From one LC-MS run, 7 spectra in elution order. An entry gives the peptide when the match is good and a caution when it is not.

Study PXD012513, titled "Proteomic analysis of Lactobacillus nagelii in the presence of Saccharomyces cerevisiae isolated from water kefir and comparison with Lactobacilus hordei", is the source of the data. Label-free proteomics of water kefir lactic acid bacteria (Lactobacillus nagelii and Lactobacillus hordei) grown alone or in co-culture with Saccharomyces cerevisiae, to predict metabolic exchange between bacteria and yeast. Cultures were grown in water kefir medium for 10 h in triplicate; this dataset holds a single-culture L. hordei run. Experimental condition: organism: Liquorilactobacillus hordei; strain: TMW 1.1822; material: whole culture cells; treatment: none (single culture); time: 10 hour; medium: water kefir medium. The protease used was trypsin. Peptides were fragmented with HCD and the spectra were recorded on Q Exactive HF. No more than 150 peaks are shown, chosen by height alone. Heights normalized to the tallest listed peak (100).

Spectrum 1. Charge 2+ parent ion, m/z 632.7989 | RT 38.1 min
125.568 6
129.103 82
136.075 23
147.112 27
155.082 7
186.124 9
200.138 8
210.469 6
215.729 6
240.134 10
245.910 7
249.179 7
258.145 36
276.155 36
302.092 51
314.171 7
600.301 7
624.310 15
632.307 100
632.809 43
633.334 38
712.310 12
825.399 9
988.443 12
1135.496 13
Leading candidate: KYM[+15.9949]ISAYDEK via the M+1 peak
Match confidence: 99%
Monoisotopic mass: 1262.5853 Da | Residues the ladder does not order: Y2-M3, S5-D8
Assignments: 129.103 = y1-H2O | 136.075 = immonium Y | 147.112 = y1 | 258.145 = y2-H2O | 276.155 = y2 | 600.301 = p-CH4SO++ | 712.310 = y6 | 825.399 = y7 | 988.443 = b8 | 1135.496 = y9

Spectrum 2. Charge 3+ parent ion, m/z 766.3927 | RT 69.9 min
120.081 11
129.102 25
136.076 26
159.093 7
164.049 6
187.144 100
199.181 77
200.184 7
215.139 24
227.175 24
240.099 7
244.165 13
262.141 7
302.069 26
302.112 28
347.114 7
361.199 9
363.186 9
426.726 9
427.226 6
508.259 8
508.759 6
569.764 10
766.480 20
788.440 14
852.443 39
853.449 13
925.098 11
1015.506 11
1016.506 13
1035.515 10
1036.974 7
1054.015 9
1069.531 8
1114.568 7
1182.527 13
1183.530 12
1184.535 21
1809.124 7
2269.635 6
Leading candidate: IIEQNQDVEIVYPM[+15.9949]HLNPK via the M+1 peak
Match confidence: 90%
Monoisotopic mass: 2295.1569 Da | Residues the ladder does not order: E3-E9, P13-N17, P18-K19
Assignments: 129.102 = y1-H2O | 136.076 = immonium Y | 199.181 = a2 | 200.184 = a2 isotope | 227.175 = b2 | 244.165 = y2 | 426.726 = y7++ | 427.226 = y7++ isotope | 508.259 = y8++ | 508.759 = y8++ isotope | 788.440 = y7-CH4SO | 852.443 = y7 | 853.449 = y7 isotope | 1015.506 = y8 | 1016.506 = y8 isotope | 1035.515 = y17++ | 1069.531 = b9 | 1114.568 = y9

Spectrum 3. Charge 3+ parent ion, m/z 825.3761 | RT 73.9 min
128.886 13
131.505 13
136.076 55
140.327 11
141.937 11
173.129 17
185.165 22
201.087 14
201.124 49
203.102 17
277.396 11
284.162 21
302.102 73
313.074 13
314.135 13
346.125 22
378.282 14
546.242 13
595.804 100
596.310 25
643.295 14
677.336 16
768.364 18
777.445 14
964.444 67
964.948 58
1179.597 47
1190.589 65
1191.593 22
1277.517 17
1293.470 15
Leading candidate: VTTEDPENNFM[+15.9949]PDTGKIETYR via the M+1 peak
Match confidence: 60%
Assignments: 136.076 = immonium Y | 173.129 = a2 | 201.124 = b2 | 284.162 = b3-H2O | 314.135 = internal PDT | 346.125 = internal TED | 546.242 = b5 | 643.295 = b6 | 964.444 = y16++ | 964.948 = y16++ isotope | 1179.597 = y10

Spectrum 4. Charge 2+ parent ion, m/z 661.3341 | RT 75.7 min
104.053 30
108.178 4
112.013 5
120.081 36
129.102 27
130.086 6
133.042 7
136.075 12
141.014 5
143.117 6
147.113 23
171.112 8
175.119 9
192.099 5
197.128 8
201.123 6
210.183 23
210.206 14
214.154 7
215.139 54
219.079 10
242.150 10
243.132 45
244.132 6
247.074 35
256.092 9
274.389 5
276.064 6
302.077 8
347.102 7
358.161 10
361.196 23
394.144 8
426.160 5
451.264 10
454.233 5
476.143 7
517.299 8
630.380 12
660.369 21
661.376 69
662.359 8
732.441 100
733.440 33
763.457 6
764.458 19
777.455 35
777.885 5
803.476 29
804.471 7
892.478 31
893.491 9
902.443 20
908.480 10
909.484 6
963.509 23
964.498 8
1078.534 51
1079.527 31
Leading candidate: LEDC[+57.0215]APALYLR via the M+1 peak
Match confidence: 99%
Monoisotopic mass: 1319.6544 Da | Residues the ladder does not order: L1-E2, P6-L8, Y9-L10
Assignments: 133.042 = immonium C(cam) | 136.075 = immonium Y | 175.119 = y1 | 215.139 = a2 | 243.132 = b2 | 347.102 = internal DC[+57.0215]A | 358.161 = b3 | 451.264 = y3 | 476.143 = internal EDC[+57.0215]A | 732.441 = y6 | 733.440 = y6 isotope | 803.476 = y7 | 963.509 = y8 | 1078.534 = y9

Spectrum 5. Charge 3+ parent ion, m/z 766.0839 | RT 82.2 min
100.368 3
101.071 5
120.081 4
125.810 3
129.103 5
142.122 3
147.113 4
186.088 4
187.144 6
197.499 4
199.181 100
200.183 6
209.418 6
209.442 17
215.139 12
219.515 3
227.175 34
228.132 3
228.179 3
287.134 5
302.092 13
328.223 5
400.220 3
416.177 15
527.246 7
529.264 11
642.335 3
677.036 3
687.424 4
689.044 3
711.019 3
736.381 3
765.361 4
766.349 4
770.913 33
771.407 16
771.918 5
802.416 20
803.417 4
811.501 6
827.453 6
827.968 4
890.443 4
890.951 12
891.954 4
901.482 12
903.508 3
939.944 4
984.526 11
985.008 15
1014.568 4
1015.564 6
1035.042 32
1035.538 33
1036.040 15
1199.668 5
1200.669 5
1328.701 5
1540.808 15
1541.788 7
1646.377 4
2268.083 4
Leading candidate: IITGQELPDEGKIVWQNNIK via the M+1 peak
Match confidence: 90%
Monoisotopic mass: 2294.2270 Da | Residues the ladder does not order: G4-E6, P8-E10, G11-K12, W15-I19
Assignments: 101.071 = immonium Q | 129.103 = y1-H2O | 147.113 = y1 | 186.088 = internal GQ | 187.144 = internal IT-CO | 199.181 = a2 | 200.183 = a2 isotope | 215.139 = internal IT | 227.175 = b2 | 228.179 = b2 isotope | 287.134 = internal TGQ | 328.223 = b3 | 400.220 = internal ITGQ | 416.177 = internal TGQE | 527.246 = internal PDEGK | 642.335 = b6 | 770.913 = y13++ | 802.416 = y6 | 803.417 = y6 isotope | 827.453 = y14++ | 901.482 = y7 | 984.526 = y17++ | 1014.568 = y8 | 1015.564 = y8 isotope | 1035.042 = y18++ | 1035.538 = y18++ isotope | 1036.040 = y18++ 2nd isotope | 1199.668 = y10 | 1200.669 = y10 isotope | 1540.808 = y13

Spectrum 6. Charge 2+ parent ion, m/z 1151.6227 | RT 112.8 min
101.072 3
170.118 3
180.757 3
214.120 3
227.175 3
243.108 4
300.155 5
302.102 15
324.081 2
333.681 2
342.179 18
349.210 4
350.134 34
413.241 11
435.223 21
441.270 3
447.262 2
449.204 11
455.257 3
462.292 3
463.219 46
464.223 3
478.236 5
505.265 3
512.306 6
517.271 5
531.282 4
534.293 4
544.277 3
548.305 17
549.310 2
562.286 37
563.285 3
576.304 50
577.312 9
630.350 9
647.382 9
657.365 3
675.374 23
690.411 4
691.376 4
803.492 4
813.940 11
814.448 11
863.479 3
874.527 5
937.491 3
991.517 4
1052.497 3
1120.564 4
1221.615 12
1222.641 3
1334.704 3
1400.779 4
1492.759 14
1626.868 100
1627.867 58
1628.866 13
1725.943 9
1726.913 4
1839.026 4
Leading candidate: YADIIVPEGGANQVAIDLLTTK via the M+1 peak
Match confidence: 90%
Monoisotopic mass: 2300.2264 Da | Residues the ladder does not order: Y1-D3, P7-E8, G9-V14, D17-L18, T20-K22
Assignments: 101.072 = immonium Q | 227.175 = internal II | 243.108 = internal NQ | 300.155 = internal ADI | 342.179 = internal NQV | 349.210 = y3 | 350.134 = b3 | 413.241 = internal ADII | 435.223 = a4 | 441.270 = internal DIIV | 462.292 = y4 | 463.219 = b4 | 464.223 = b4 isotope | 548.305 = a5 | 549.310 = a5 isotope | 576.304 = b5 | 577.312 = b5 isotope | 647.382 = a6 | 657.365 = b6-H2O | 675.374 = b6 | 690.411 = y6 | 803.492 = y7 | 813.940 = y16++ | 814.448 = y16++ isotope | 863.479 = y17++ | 874.527 = y8 | 1400.779 = y14 | 1626.868 = y16 | 1627.867 = y16 isotope | 1628.866 = y16 2nd isotope | 1725.943 = y17 | 1839.026 = y18

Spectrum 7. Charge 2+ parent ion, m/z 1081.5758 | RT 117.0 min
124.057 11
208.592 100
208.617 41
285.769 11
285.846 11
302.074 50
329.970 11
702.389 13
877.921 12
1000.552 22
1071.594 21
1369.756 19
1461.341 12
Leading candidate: IYGTDELGQLAQAVNNLSVR via the M+1 peak
Match confidence: 60%
Assignments: 702.389 = y6 | 1000.552 = y9 | 1071.594 = y10 | 1369.756 = y13